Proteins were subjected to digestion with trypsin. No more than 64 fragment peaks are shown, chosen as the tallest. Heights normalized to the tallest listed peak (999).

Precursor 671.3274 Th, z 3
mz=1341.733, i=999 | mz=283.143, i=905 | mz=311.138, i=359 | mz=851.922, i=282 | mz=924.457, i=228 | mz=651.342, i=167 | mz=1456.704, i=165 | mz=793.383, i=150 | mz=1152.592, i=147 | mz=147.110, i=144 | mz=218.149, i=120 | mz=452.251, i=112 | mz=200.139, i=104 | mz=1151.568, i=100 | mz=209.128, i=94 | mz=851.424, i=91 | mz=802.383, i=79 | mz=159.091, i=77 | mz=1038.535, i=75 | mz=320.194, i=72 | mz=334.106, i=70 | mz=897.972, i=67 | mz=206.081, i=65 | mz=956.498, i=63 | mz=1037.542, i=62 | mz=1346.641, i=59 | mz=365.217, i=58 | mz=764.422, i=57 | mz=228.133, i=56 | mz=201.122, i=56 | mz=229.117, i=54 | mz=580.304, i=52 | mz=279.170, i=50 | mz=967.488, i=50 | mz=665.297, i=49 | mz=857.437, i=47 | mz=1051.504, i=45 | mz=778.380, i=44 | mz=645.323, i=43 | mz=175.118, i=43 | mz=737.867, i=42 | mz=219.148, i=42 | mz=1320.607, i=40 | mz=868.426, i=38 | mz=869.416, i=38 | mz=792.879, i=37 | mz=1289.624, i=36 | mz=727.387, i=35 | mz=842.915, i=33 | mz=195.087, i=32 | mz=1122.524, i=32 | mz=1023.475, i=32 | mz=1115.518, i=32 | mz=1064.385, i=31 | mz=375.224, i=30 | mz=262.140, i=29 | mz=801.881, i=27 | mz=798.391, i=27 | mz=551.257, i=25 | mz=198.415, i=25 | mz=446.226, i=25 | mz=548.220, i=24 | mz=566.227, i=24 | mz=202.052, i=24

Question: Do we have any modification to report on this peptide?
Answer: Yes, it is modified: carbamidomethylation on C10.

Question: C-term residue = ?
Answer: Lysine, symbol K.

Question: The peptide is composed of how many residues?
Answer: Number of residues: 17.

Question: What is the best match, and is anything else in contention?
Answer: YFVEQGHNIC[Carbamidomethyl]LAQSFAK
P(correct): 0.99

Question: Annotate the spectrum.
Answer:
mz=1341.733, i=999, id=unknown | mz=283.143, i=905, id=a2 | mz=311.138, i=359, id=b2 | mz=851.922, i=282, id=unknown | mz=924.457, i=228, id=y8 | mz=651.342, i=167, id=y6 | mz=1456.704, i=165, id=y13-17 | mz=793.383, i=150, id=y14-17^2+ | mz=1152.592, i=147, id=unknown | mz=147.110, i=144, id=y1 | mz=218.149, i=120, id=y2 | mz=452.251, i=112, id=y4 | mz=200.139, i=104, id=y2-18 | mz=1151.568, i=100, id=y10 | mz=209.128, i=94, id=unknown | mz=851.424, i=91, id=y15^2+ | mz=802.383, i=79, id=unknown | mz=159.091, i=77, id=unknown | mz=1038.535, i=75, id=unknown | mz=320.194, i=72, id=unknown | mz=334.106, i=70, id=unknown | mz=897.972, i=67, id=unknown | mz=206.081, i=65, id=unknown | mz=956.498, i=63, id=unknown | mz=1037.542, i=62, id=y9 | mz=1346.641, i=59, id=unknown | mz=365.217, i=58, id=y3 | mz=764.422, i=57, id=y7 | mz=228.133, i=56, id=internal NI | mz=201.122, i=56, id=y2-17 | mz=229.117, i=54, id=internal VE | mz=580.304, i=52, id=y5 | mz=279.170, i=50, id=unknown | mz=967.488, i=50, id=unknown | mz=665.297, i=49, id=unknown | mz=857.437, i=47, id=unknown | mz=1051.504, i=45, id=unknown | mz=778.380, i=44, id=unknown | mz=645.323, i=43, id=unknown | mz=175.118, i=43, id=unknown | mz=737.867, i=42, id=unknown | mz=219.148, i=42, id=unknown | mz=1320.607, i=40, id=unknown | mz=868.426, i=38, id=unknown | mz=869.416, i=38, id=unknown | mz=792.879, i=37, id=y14-18^2+ | mz=1289.624, i=36, id=unknown | mz=727.387, i=35, id=unknown | mz=842.915, i=33, id=y15-17^2+ | mz=195.087, i=32, id=internal GH | mz=1122.524, i=32, id=unknown | mz=1023.475, i=32, id=unknown | mz=1115.518, i=32, id=unknown | mz=1064.385, i=31, id=unknown | mz=375.224, i=30, id=unknown | mz=262.140, i=29, id=unknown | mz=801.881, i=27, id=y14^2+ | mz=798.391, i=27, id=unknown | mz=551.257, i=25, id=unknown | mz=198.415, i=25, id=unknown | mz=446.226, i=25, id=unknown | mz=548.220, i=24, id=unknown | mz=566.227, i=24, id=unknown | mz=202.052, i=24, id=unknown

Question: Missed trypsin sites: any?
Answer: Missed cleavages: none.

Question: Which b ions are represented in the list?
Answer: b2.